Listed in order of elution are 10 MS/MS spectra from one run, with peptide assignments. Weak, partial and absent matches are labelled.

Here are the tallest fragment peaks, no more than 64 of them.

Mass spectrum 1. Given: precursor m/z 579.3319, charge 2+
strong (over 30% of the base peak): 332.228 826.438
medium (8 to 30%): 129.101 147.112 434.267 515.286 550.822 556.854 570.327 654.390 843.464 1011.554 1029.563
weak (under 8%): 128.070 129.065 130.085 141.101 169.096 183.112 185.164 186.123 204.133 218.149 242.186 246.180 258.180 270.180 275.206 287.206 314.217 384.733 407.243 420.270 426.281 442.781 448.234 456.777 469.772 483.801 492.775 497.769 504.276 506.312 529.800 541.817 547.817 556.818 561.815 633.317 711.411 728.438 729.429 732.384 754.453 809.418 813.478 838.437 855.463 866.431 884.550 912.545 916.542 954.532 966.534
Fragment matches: 147.112: y1 +K | 332.228: y2 +K[+57.0215] | 504.276: y4 +GD | 633.317: y5 +E | 732.384: y6 +V | 529.800: y9(2+) +GIR | 270.180: b3 +VGI | 426.281: b4 +R | 654.390: b6 +VE | 711.411: b7 +G | 826.438: b8 +D | 1011.554: b9 +K[+57.0215] | 130.085: y1-NH3 | 314.217: y2-H2O | 492.775: y8-NH3(2+) | 809.418: b8-NH3 | 497.769: b9-NH3(2+) | 129.101: a2 | 242.186: a3 | 570.327: p-H2O(2+)
What it could be:
1. VGIRVEGDK[+57.0215]K (confidence 0.75)

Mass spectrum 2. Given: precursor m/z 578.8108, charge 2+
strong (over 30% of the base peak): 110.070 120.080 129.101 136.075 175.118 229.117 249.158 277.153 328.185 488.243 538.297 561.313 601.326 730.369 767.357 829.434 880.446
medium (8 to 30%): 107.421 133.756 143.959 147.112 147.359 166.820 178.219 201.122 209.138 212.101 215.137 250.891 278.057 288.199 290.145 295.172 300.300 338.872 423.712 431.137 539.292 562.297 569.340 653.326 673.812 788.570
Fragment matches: 175.118: y1 +R | 290.145: y2 +N[+0.9840] | 488.243: y4 +PT | 601.326: y5 +I | 730.369: y6 +E | 829.434: y7 +V | 229.117: b2 +LD | 328.185: b3 +V | 201.122: a2
What it could be:
1. LDVVEIPTN[+0.9840]R (confidence 0.98)
PTMs: deamidation on N9
Mass error: -5.6 ppm
Explained intensity: 27%
Species: Flavobacterium johnsoniae
Residues the ladder does not order: L1-D2, P7-T8

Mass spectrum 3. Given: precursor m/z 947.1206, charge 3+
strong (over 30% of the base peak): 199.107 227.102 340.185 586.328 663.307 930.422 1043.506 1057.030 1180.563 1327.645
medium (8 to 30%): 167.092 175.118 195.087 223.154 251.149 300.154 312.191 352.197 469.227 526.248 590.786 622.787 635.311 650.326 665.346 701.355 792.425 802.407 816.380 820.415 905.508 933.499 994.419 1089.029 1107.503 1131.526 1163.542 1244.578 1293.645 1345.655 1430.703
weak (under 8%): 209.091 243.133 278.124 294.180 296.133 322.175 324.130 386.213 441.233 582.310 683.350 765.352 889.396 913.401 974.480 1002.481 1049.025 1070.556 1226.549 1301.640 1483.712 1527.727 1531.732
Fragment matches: 175.118: y1 +R | 650.326: y6 | 765.352: y7 +D | 994.419: y9 +ND | 1107.503: y10 +L | 622.787: y11(2+) +H | 1089.029: y19(2+) | 227.102: b2 +[+26.0157]-EA | 340.185: b3 +L | 469.227: b4 +E | 526.248: b5 +G | 663.307: b6 +H | 889.396: b8 +PE | 1002.481: b9 +L | 1131.526: b10 +E | 1345.655: b12 +LT | 386.213: y4-CH4SO | 586.328: y6-CH4SO | 701.355: y7-CH4SO | 816.380: y8-CH4SO | 930.422: y9-CH4SO | 1043.506: y10-CH4SO | 1180.563: y11-CH4SO | 1226.549: y11-H2O | 590.786: y11-CH4SO(2+) | 1293.645: y12-CH4SO | 1430.703: y13-CH4SO | 1057.030: y19-CH4SO(2+) | 209.091: b2-H2O | 322.175: b3-H2O | 1327.645: b12-H2O | 199.107: a2 | 312.191: a3 | 441.233: a4 | 635.311: a6 | 300.154: int(LEG) | 324.130: int(EGH) | 352.197: int(LTH) | 582.310: int(PELEL)
What it could be:
1. [+26.0157]-EALEGHPELELTHIHLNDDTVAGM[+15.9949]R (confidence 0.90)
PTMs: an acetaldehyde adduct on the N-terminus and oxidation on M24
Mass error: -7.3 ppm
Explained intensity: 78%
Species: Flavobacterium johnsoniae
Residues the ladder does not order: E1-A2, P7-E8, L11-T12, H13-I14, N17-D18, T20-M24

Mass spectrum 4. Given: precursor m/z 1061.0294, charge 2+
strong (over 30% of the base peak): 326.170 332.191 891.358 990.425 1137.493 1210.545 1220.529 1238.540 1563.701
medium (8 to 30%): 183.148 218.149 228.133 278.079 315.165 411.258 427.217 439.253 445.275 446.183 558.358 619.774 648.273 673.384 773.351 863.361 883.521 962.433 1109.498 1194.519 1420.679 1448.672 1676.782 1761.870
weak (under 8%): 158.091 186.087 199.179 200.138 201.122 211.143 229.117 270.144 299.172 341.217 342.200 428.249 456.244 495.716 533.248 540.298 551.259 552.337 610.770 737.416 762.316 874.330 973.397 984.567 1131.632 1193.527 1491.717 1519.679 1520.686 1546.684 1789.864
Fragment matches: 218.149: y2 +AK | 332.191: y3 +N | 445.275: y4 +I | 558.358: y5 +L | 673.384: y6 +D | 883.521: y8 +PI | 984.567: y9 +T | 1131.632: y10 +F | 278.079: b2 +M[+31.9898]N | 533.248: b4 +VR | 648.273: b5 +D | 762.316: b6 +N | 891.358: b7 +E | 990.425: b8 +V | 1137.493: b9 +F | 1238.540: b10 +T | 619.774: b10(2+) | 1448.672: b12 +PI | 1563.701: b13 +D | 1676.782: b14 +L | 1789.864: b15 +I | 200.138: y2-H2O | 201.122: y2-NH3 | 315.165: y3-NH3 | 428.249: y4-NH3 | 874.330: b7-NH3 | 973.397: b8-NH3 | 1220.529: b10-H2O | 610.770: b10-H2O(2+) | 1546.684: b13-NH3 | 773.351: b13-H2O(2+) | 863.361: a7 | 962.433: a8 | 1109.498: a9 | 1210.545: a10 | 1420.679: a12 | 1761.870: a15 | 158.091: int(NA-CO) | 183.148: int(PI-CO) | 186.087: int(NA) | 211.143: int(PI) | 228.133: int(IN) | 229.117: int(EV) | 299.172: int(INA) | 326.170: int(PID) | 341.217: int(LIN) | 342.200: int(IDL) | 427.217: int(TPID) | 439.253: int(PIDL) | 456.244: int(DLIN) | 552.337: int(PIDLI)
What it could be:
1. M[+31.9898]NVRDNEVFTPIDLINAK (confidence 0.60)

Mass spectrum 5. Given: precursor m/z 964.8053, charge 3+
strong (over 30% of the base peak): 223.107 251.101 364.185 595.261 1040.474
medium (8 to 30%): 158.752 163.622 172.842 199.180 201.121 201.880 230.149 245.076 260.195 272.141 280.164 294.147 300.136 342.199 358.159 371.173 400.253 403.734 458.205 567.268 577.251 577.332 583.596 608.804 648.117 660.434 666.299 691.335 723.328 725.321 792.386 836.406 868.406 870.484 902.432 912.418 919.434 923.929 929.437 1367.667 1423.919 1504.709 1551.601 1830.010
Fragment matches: 294.147: y2 +M[+15.9949]K | 577.332: y5 +IGL | 300.136: b2 +[+26.0157]-IC[+57.0215] | 371.173: b3 +A | 458.205: b4 +S | 595.261: b5 +H | 666.299: b6 +A | 836.406: b8 +GL | 230.149: y2-CH4SO | 400.253: y4-CH4SO | 870.484: y8-CH4SO | 577.251: b5-H2O | 919.434: b9-H2O | 272.141: a2 | 567.268: a5 | 358.159: int(LED)
What it could be:
1. [+26.0157]-IC[+57.0215]ASHAGLTLGEDGATHQILEDIGLM[+15.9949]K (confidence 0.40)

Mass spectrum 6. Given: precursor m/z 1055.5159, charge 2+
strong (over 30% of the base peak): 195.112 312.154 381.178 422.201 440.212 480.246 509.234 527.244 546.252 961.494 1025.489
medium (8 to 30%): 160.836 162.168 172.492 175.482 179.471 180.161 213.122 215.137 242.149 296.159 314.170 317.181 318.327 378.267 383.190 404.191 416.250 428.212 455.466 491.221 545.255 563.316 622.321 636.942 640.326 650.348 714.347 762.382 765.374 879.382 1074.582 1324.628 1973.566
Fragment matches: 381.178: y3 +M[+15.9949]SK | 480.246: y4 +V | 714.347: y6 +SF | 1025.489: y9 +PVD | 1324.628: y12 +ADI | 213.122: b2 +[+42.0106]-IG | 314.170: b3 +T | 545.255: b6 +SGS | 317.181: y3-CH4SO | 416.250: y4-CH4SO | 563.316: y5-CH4SO | 650.348: y6-CH4SO | 765.374: y7-CH4SO | 961.494: y9-CH4SO | 1074.582: y10-CH4SO | 195.112: b2-H2O | 296.159: b3-H2O | 383.190: b4-H2O | 440.212: b5-H2O | 527.244: b6-H2O | 640.326: b7-H2O | 242.149: int(LQ) | 312.154: int(PVD) | 428.212: int(LQAD) | 546.252: int(PVDSF)
What it could be:
1. [+42.0106]-IGTSGSLQADIPVDSFVM[+15.9949]SK (confidence 0.40)

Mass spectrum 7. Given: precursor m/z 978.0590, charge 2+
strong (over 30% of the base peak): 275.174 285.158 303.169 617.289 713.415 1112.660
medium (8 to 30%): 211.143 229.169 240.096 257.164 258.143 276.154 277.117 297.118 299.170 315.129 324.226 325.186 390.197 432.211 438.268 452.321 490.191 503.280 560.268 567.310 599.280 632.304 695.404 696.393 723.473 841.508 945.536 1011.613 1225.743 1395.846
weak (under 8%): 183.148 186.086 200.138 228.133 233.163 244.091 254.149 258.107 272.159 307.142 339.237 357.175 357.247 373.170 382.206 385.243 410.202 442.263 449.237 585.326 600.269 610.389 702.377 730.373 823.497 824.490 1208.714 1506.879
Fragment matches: 276.154: y2 +EK | 390.197: y3 +N | 503.280: y4 +L | 713.415: y6 +PI | 841.508: y7 +K | 1011.613: y9 +GI | 1112.660: y10 +T | 1225.743: y11 +I | 1395.846: y13 +GI | 303.169: b2 +[+42.0106]-LF | 432.211: b3 +E | 560.268: b4 +Q | 617.289: b5 +G | 730.373: b6 +I | 258.143: y2-H2O | 373.170: y3-NH3 | 695.404: y6-H2O | 696.393: y6-NH3 | 823.497: y7-H2O | 824.490: y7-NH3 | 1208.714: y11-NH3 | 1506.879: y14-NH3 | 285.158: b2-H2O | 599.280: b5-H2O | 600.269: b5-NH3 | 275.174: a2 | 702.377: a6 | 183.148: int(PI-CO) | 186.086: int(QG) | 200.138: int(LN-CO) | 211.143: int(PI) | 228.133: int(LN) | 240.096: int(EQ-H2O) | 244.091: int(NE) | 254.149: int(ITG-H2O) | 258.107: int(EQ) | 272.159: int(ITG) | 277.117: int(FE) | 297.118: int(EQG-H2O) | 299.170: int(QGI) | 315.129: int(EQG) | 324.226: int(PIL) | 339.237: int(IKP) | 357.175: int(LNE) | 385.243: int(GIIT) | 438.268: int(PILN) | 452.321: int(IKPI) | 567.310: int(PILNE)
What it could be:
1. [+42.0106]-LFEQGIITGIKPILNEK (confidence 0.85)
PTMs: acetylation on the N-terminus
Mass error: -5.4 ppm
Explained intensity: 86%
Species: Flavobacterium johnsoniae
Residues the ladder does not order: L1-F2, G9-I10, P12-I13, E16-K17

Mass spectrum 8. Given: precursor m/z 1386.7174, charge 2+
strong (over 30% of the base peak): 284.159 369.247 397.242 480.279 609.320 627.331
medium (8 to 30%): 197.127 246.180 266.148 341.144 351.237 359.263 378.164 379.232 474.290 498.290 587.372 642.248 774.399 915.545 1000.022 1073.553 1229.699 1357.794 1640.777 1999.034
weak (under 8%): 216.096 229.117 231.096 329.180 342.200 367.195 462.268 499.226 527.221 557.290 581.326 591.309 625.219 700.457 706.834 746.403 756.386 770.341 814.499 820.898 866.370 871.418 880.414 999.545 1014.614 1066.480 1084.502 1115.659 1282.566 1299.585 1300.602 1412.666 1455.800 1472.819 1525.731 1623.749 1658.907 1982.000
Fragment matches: 246.180: y2 +VK | 359.263: y3 +L | 474.290: y4 +D | 587.372: y5 +L | 700.457: y6 +L | 814.499: y7 +N | 915.545: y8 +T | 1014.614: y9 +V | 1115.659: y10 +T | 1229.699: y11 +N | 1357.794: y12 +K | 1472.819: y13 +D | 1658.907: y14 +W | 1999.034: y17 +PEN | 1000.022: y17(2+) | 1073.553: y18(2+) +F | 197.127: b2 +[+26.0157]-LG | 284.159: b3 +S | 397.242: b4 +I | 498.290: b5 +T | 627.331: b6 +E | 774.399: b7 +F | 1300.602: b11 | 1455.800: y13-NH3 | 1982.000: y17-NH3 | 266.148: b3-H2O | 379.232: b4-H2O | 480.279: b5-H2O | 609.320: b6-H2O | 756.386: b7-H2O | 1525.731: b13-H2O | 369.247: a4 | 746.403: a7 | 216.096: int(NT) | 229.117: int(LD) | 231.096: int(TE) | 329.180: int(TNL) | 341.144: int(PEN) | 342.200: int(LLD) | 378.164: int(TEF) | 527.221: int(PENW) | 642.248: int(PENWD) | 770.341: int(PENWDK)
What it could be:
1. [+26.0157]-LGSITEFPENWDKNTVTNLLDLVK (confidence 0.90)
PTMs: an acetaldehyde adduct on the N-terminus
Mass error: -6.5 ppm
Explained intensity: 85%
Species: Flavobacterium johnsoniae
Residues the ladder does not order: L1-G2, P8-N10, V23-K24

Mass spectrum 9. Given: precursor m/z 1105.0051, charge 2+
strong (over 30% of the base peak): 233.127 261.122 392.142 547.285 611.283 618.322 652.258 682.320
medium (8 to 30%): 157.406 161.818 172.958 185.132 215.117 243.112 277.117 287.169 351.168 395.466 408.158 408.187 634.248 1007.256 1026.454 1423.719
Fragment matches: 351.168: y3 +M[+15.9949]GK | 611.283: y5 +PY | 682.320: y6 +A | 261.122: b2 +[+42.0106]-AF | 408.187: b3 +F | 652.258: b5 +ED | 1026.454: b8 +LNF | 287.169: y3-CH4SO | 547.285: y5-CH4SO | 618.322: y6-CH4SO | 243.112: b2-H2O | 634.248: b5-H2O | 233.127: a2 | 277.117: int(FE) | 392.142: int(FED) | 408.158: int(PYM[+15.9949])
What it could be:
1. [+42.0106]-AFFEDLNFDSVTVAPYM[+15.9949]GK (confidence 0.35)

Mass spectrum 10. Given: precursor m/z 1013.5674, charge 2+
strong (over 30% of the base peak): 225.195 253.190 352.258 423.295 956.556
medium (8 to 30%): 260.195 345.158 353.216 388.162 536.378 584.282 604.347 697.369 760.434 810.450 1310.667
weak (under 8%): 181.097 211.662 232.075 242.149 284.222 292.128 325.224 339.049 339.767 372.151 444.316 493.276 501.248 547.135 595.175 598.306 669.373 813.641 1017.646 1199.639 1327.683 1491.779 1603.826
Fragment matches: 260.195: y2 +IK | 444.316: y4 +AL | 604.347: y5 +C[+57.0215] | 760.434: y7 +GV | 956.556: y9 +PV | 1199.639: y11 +NE | 253.190: b2 +[+26.0157]-IL | 352.258: b3 +V | 423.295: b4 +A | 536.378: b5 +L | 1310.667: y12-NH3 | 225.195: a2 | 232.075: int(C[+57.0215]A) | 292.128: int(YQ) | 345.158: int(C[+57.0215]AL) | 353.216: int(PVGV) | 372.151: int(QNE) | 388.162: int(GVC[+57.0215]A) | 584.282: int(PVGVC[+57.0215]A)
What it could be:
1. [+26.0157]-ILVALYQNEPVGVC[+57.0215]ALIK (confidence 0.90)
PTMs: an acetaldehyde adduct on the N-terminus and carbamidomethylation on C14
Mass error: -6.4 ppm
Explained intensity: 82%
Species: Flavobacterium johnsoniae
Residues the ladder does not order: I1-L2, Y6-Q7, N8-E9, P10-V11, G12-V13, A15-L16, I17-K18

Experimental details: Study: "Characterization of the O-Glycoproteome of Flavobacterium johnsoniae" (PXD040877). Taxon: Flavobacterium johnsoniae UW101. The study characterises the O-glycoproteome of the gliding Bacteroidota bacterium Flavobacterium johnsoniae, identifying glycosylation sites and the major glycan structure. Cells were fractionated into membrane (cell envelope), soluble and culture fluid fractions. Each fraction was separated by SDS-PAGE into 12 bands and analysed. Proteins were cut into peptides with trypsin. The spectra were recorded on Orbitrap Fusion Lumos.